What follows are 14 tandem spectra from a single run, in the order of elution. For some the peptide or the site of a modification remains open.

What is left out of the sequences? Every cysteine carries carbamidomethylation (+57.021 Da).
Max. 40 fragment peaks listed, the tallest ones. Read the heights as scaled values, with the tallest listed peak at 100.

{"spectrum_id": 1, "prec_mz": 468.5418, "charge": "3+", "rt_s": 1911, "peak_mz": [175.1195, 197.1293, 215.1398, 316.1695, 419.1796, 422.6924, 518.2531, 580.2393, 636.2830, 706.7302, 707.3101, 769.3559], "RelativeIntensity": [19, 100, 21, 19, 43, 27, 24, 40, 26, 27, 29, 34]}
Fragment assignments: 175.12 y1, 636.28 y5, 707.31 y6, 422.69 y7²⁺, 580.24 y10²⁺, 215.14 a2
Top candidate: EIAEDHADAM[+15.9949]QR via the M+2 peak
Confidence in the match: highly likely
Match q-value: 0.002 | Source protein: Orc1-like AAA ATPase domain-containing protein (SPOA0203, Q5LL26) | Residues: 797-808

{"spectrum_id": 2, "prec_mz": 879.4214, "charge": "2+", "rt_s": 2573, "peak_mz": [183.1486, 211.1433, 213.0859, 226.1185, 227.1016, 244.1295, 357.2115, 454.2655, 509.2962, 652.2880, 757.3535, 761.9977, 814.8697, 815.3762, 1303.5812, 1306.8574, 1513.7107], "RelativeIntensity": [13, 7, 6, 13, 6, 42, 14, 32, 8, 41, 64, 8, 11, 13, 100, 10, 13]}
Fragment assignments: 1303.58 y12, 652.29 y12²⁺, 1513.71 y14, 757.35 y14²⁺, 814.87 y15²⁺, 244.13 b2, 454.27 b4, 226.12 b2-H2O, 227.10 b2-NH3, 183.15 int PL-CO, 211.14 int PL, 213.09 int DP, 815.38 y15²⁺+i
Top candidate: KDPLPEAEERDGESGK via the M+1 peak
Confidence in the match: about even

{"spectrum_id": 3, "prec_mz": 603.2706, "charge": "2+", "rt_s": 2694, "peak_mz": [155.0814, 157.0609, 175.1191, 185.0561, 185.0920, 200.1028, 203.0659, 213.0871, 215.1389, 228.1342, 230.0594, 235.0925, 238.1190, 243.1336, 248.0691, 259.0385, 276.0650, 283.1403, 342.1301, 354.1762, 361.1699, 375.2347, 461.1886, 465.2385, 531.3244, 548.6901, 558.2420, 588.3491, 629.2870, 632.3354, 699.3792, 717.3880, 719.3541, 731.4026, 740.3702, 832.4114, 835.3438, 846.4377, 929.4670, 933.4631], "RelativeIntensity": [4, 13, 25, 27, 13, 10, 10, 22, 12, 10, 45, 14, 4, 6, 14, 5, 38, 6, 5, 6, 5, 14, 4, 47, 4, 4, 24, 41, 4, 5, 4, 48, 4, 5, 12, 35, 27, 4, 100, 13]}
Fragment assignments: 175.12 y1, 375.23 y3, 531.32 y5, 588.35 y6, 717.39 y7, 832.41 y8, 929.47 y9, 465.24 y9²⁺, 276.07 b2, 699.38 y7-H2O, 248.07 a2, 185.09 int DP-CO, 213.09 int DP, 342.13 int PDE
Top candidate: CDPDEGGVTVR via the M+1 peak
Confidence in the match: almost certain
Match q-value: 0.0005 | Source protein: FAD dependent oxidoreductase domain-containing protein (SPO0543, Q5LW01) | Residues: 230-240

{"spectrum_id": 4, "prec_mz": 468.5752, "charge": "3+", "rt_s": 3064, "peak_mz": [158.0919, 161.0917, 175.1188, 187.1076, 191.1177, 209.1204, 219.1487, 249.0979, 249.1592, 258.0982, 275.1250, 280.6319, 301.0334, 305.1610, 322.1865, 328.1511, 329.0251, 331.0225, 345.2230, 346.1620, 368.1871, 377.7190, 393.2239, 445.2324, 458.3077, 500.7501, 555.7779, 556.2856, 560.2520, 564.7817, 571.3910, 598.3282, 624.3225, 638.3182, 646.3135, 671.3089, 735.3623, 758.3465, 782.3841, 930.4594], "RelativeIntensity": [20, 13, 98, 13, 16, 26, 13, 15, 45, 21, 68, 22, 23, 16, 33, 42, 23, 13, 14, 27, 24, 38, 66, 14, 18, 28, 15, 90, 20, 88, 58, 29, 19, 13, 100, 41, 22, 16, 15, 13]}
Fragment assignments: 175.12 y1, 624.32 y6, 782.38 y8, 158.09 y1-NH3, 555.78 y11-NH3²⁺, 161.09 a2
Top candidate: TSSVVFASPHSGAR via the M+1 peak
Confidence in the match: about even

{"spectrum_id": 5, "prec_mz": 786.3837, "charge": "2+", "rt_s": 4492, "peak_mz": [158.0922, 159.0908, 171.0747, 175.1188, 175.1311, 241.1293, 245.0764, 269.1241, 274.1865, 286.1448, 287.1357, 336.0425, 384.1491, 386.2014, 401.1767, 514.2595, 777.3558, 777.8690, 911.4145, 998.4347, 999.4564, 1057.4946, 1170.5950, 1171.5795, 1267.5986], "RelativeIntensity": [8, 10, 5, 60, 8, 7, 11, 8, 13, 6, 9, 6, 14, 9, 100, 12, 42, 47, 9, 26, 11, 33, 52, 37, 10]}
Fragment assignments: 175.12 y1, 1057.49 y10, 1170.60 y11, 401.18 b3, 514.26 b4, 911.41 b9, 1267.60 b12, 158.09 y1-NH3, 287.14 y2-NH3, 386.20 y3-NH3, 269.12 b2-NH3, 384.15 b3-NH3, 777.36 p-NH3²⁺, 245.08 int ED, 159.09 immonium W
Top candidate: REDLPGGEGWAVER via the M+1 peak
Confidence in the match: highly likely
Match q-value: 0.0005 | Source protein: Cyclase, putative (SPO0835, Q5LV67) | Residues: 54-67

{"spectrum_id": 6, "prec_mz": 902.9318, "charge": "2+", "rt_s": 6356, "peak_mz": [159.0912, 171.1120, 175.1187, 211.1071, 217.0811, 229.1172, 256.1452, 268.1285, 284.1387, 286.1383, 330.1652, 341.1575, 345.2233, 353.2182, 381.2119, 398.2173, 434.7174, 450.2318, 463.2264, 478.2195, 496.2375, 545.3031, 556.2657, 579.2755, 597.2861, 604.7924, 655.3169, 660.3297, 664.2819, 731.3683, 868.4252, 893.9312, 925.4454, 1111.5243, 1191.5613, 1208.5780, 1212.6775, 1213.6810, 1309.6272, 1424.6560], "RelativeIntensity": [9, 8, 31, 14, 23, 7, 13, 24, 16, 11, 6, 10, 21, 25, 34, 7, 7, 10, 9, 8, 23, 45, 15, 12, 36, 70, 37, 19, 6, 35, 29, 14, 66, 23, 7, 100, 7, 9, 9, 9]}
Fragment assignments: 175.12 y1, 345.22 y3, 545.30 y5, 660.33 y6, 731.37 y7, 868.43 y8, 434.72 y8²⁺, 925.45 y9, 463.23 y9²⁺, 1111.52 y10, 556.27 y10²⁺, 1208.58 y11, 604.79 y11²⁺, 1309.63 y12, 655.32 y12²⁺, 1424.66 y13, 211.11 b2, 268.13 b3, 381.21 b4, 496.24 b5, 597.29 b6, 1191.56 y11-NH3, 579.28 b6-H2O, 353.22 a4, 893.93 p-H2O²⁺, 171.11 int GL, 217.08 int DT, 229.12 int LD, 256.15 int PW-CO, 284.14 int PW, 286.14 int GLD, 330.17 int LDT, 341.16 int PWG, 478.22 int PWGH, 664.28 int PWGHAD, 159.09 immonium W
Top candidate: IN[-17.0265]GLDTPWGHADAEAVR
Confidence in the match: more likely than not

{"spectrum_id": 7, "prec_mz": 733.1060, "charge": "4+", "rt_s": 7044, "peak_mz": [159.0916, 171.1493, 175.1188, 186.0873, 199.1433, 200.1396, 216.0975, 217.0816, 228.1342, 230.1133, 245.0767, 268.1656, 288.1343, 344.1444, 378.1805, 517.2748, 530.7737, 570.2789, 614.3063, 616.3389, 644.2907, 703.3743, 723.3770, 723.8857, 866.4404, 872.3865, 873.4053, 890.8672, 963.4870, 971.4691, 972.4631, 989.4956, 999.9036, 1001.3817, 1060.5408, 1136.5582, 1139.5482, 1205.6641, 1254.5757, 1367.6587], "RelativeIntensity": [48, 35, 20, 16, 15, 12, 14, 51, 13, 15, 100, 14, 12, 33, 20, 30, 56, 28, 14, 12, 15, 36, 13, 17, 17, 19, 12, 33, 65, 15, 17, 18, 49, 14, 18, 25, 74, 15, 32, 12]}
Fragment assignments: 378.18 y3, 614.31 y5, 872.39 y7, 971.47 y8, 1139.55 y10, 570.28 y10²⁺, 1254.58 y11, 1367.66 y12, 245.08 b2, 344.14 b3, 644.29 b7, 972.46 b11, 200.14 y2-H2O, 217.08 a2, 216.10 int SGA, 228.13 int GAV, 230.11 int ATG, 268.17 int PAV
Top candidate: DEVATGAISGAVGTFANIDPAVEEHVCAK via the M+1 peak
Confidence in the match: highly likely
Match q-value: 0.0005 | Source protein: Adenylosuccinate lyase (purB, Q5LR27) | Residues: 176-204

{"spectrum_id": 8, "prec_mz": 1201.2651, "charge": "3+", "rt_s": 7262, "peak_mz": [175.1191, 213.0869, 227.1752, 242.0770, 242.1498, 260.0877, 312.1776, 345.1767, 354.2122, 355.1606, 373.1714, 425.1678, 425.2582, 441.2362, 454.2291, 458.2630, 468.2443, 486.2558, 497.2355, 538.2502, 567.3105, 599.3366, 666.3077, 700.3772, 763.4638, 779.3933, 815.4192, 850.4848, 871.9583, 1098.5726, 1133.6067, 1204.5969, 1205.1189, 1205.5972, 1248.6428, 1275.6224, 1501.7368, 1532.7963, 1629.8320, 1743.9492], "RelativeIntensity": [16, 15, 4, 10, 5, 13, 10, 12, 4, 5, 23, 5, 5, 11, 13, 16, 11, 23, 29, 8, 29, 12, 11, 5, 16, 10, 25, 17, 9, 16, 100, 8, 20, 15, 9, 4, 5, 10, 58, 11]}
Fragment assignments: 175.12 y1, 312.18 y2, 425.26 y3, 763.46 y7, 850.48 y8, 1133.61 y11, 567.31 y11²⁺, 1248.64 y12, 1532.80 y16, 1629.83 y17, 815.42 y17²⁺, 871.96 y18²⁺, 1098.57 y22²⁺, 1204.60 y24²⁺, 1501.74 y29²⁺, 260.09 b3, 373.17 b4, 486.26 b5, 599.34 b6, 700.38 b7, 242.08 b3-H2O, 355.16 b4-H2O, 468.24 b5-H2O, 345.18 a4, 458.26 a5, 213.09 int DP, 227.18 int LL, 242.15 int LQ, 425.17 int DPDP, 454.23 int PDLQ, 497.24 int PGGGID, 538.25 int PDPDL, 666.31 int PDPDLQ
Top candidate: GSDLLLTSQYDPDPDLQLPGGGIDPGESPVAALHR via the M+1 peak
Confidence in the match: almost certain
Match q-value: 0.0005 | Source protein: Hydrolase, NUDIX family (SPO0023, Q5LWH8) | Residues: 28-62

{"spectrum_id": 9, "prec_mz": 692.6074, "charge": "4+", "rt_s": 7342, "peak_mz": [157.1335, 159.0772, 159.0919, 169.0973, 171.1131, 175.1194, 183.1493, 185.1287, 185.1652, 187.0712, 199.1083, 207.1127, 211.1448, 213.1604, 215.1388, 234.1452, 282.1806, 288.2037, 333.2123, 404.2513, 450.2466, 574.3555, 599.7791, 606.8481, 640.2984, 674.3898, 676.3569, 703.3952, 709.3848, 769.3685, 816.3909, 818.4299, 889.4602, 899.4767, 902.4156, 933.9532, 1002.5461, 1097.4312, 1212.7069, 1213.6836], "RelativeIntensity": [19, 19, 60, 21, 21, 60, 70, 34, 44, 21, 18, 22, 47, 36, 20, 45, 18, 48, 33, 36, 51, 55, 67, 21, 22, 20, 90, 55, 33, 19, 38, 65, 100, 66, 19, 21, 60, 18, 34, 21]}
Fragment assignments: 234.15 y2, 333.21 y3, 404.25 y4, 574.36 y6, 703.40 y7, 818.43 y8, 889.46 y9, 1002.55 y10, 1212.71 y12, 606.85 y12²⁺, 816.39 b7, 640.30 b12²⁺, 159.09 immonium W
Top candidate: WKGDIESFAGTSAGFPIIADEGLAVSK via the M+1 peak
Confidence in the match: highly likely
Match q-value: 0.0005 | Source protein: Alkyl hydroperoxide reductase C (SPO3383, Q5LN29) | Residues: 80-106

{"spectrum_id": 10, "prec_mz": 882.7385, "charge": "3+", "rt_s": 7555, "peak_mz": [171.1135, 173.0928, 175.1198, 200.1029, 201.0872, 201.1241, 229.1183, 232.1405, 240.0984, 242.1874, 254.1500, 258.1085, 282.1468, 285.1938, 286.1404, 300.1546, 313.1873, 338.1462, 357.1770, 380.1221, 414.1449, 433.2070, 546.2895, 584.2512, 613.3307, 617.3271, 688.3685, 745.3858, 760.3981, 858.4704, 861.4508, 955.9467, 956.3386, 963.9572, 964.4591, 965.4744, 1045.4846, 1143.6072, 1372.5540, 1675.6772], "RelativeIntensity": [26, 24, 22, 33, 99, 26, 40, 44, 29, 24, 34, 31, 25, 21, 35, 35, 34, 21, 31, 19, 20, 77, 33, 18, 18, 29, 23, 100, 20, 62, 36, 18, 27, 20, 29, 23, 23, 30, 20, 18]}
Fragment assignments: 433.21 y4, 546.29 y5, 617.33 y6, 688.37 y7, 745.39 y8, 858.47 y9, 1143.61 y12, 963.96 y21²⁺, 1045.48 y22²⁺, 201.09 b2, 300.15 b3, 1675.68 b17, 282.15 b3-H2O, 173.09 a2, 171.11 int AV, 200.10 int GAA, 201.12 int SL, 229.12 int VE, 240.10 int EQ-H2O, 242.19 int LK, 258.11 int EQ, 286.14 int LGD, 313.19 int LGAA, 357.18 int VEQ, 964.46 y21²⁺+i
Top candidate: EAVEQYGSSDSGASLGDILGAALKGDN with a sodium ion in place of a proton (+21.982 Da) (unlocalised)
Confidence in the match: about even

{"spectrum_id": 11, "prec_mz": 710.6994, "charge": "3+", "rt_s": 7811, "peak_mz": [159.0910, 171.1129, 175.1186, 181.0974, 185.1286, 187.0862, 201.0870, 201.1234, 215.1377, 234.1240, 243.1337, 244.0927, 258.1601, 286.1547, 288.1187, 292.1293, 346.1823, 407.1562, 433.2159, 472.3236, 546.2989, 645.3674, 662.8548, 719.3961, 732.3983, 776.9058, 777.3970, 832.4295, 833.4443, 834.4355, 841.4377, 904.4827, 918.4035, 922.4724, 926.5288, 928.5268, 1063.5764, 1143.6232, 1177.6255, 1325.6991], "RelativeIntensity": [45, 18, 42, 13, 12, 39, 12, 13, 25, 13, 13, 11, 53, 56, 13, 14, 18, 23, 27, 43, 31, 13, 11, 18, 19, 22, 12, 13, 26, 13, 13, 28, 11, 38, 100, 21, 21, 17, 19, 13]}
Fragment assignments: 175.12 y1, 472.32 y4, 926.53 y8, 1063.58 y9, 1177.63 y10, 662.85 y11²⁺, 719.40 y12²⁺, 776.91 y13²⁺, 922.47 y15²⁺, 286.15 b2, 832.43 y14-NH3²⁺, 258.16 a2, 185.13 int IA, 215.14 int EL-CO, 243.13 int EL, 244.09 int QD, 292.13 int YQ, 407.16 int YQD, 159.09 immonium W
Top candidate: VWYQDLFNHPELDIALR via the M+1 peak
Confidence in the match: almost certain
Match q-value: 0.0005 | Source protein: Polysaccharide biosynthesis/export protein (SPO1756, Q5LSL1) | Residues: 221-237

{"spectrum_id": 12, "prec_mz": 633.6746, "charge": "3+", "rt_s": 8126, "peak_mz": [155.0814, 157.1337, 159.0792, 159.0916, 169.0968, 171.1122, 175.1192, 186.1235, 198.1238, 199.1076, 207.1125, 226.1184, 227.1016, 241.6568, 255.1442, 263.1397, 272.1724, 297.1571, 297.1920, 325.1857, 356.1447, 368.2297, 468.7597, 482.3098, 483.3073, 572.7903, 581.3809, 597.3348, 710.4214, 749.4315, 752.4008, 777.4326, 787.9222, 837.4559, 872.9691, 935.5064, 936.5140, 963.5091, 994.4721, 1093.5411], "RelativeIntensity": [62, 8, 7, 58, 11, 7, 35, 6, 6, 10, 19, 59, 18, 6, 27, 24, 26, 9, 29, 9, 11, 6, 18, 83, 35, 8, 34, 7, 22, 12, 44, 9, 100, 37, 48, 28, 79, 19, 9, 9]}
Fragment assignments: none
Top candidate: unknown

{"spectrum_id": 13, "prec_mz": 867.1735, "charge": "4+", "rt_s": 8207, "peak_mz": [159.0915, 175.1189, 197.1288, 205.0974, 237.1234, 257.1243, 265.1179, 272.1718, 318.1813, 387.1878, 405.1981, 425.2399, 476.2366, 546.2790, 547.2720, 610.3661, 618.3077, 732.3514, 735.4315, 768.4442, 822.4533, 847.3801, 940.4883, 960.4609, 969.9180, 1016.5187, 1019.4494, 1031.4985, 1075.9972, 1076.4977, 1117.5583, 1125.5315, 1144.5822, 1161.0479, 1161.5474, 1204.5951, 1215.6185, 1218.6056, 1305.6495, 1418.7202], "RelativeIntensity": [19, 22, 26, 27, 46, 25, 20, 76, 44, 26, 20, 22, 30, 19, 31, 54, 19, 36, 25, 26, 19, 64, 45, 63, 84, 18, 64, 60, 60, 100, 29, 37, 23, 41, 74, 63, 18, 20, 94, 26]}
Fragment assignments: 175.12 y1, 610.37 y6, 768.44 y8, 940.49 y10, 1305.65 y27-H2O²⁺
Top candidate: TADEAFTTSASAFVMPVVEIDGATLGDGTPGPIAR via the M+1 peak
Confidence in the match: about even

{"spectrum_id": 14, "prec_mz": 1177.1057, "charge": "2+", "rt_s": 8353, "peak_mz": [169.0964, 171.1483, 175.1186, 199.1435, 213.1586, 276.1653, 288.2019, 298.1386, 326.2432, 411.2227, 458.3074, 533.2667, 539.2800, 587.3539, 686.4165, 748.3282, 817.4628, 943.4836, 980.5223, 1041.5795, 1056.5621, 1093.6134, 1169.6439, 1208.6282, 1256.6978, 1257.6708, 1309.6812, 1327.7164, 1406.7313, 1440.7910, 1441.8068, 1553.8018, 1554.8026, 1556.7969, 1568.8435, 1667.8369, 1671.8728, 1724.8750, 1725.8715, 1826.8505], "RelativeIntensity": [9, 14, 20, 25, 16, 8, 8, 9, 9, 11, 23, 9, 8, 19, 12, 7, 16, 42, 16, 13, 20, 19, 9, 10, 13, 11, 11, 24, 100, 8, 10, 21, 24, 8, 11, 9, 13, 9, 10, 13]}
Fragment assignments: 175.12 y1, 288.20 y2, 458.31 y4, 587.35 y5, 686.42 y6, 817.46 y7, 980.52 y8, 1093.61 y9, 1208.63 y10, 1309.68 y11, 1406.73 y12, 1553.80 y13, 1667.84 y14, 1724.88 y15, 199.14 b2, 171.15 a2, 213.16 int VL, 1554.80 y13+i, 1725.87 y15+i
Top candidate: VVLSDNGNFPTDLYMVEGLLR via the M+1 peak
Confidence in the match: highly likely
Other candidates: VVLSDN[+0.9840]GNFPTDLYMVEGLLR [less likely]
The 1 Da shift has two readings: isotope or deamidation.
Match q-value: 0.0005 | Source protein: Kynureninase (kynU, Q5LPM4) | Residues: 109-129

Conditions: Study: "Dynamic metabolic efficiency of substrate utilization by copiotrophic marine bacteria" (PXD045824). Species in the dataset: Alteromonas macleodii and Ruegeria pomeroyi DSS-3. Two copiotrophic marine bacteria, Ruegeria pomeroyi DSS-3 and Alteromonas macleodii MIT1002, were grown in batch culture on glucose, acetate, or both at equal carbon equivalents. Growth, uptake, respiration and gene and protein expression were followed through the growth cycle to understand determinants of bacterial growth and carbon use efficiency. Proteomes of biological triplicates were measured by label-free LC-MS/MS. Digestion protease: trypsin. Data acquired on Orbitrap Fusion.